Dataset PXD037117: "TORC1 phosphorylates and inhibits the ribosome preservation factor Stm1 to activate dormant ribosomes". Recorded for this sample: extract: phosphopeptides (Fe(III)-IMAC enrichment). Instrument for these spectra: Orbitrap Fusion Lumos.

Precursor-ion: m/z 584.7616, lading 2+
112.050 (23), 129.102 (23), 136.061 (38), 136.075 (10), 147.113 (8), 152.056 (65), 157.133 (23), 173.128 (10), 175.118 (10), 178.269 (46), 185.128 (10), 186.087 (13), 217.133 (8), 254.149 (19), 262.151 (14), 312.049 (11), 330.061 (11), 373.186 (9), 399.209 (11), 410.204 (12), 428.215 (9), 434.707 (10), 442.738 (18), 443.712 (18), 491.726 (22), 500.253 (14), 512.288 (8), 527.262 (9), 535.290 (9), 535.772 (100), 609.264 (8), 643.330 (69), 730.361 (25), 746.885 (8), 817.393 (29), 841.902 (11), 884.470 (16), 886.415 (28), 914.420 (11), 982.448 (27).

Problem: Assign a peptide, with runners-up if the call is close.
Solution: AIS[Phospho]SSPFHSR
Probability: 98%

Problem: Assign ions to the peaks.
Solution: 535.772 is precursor-H3PO4++, 643.330 is y5, 817.393 is y7, 886.415 is y8-H3PO4, 730.361 is y6, 157.133 is a2, 254.149 is b3-H3PO4, 443.712 is y8-H3PO4++, 262.151 is y2, 500.253 is y9-H3PO4++, 399.209 is y3, 175.118 is y1, 185.128 is b2, 428.215 is b5-H3PO4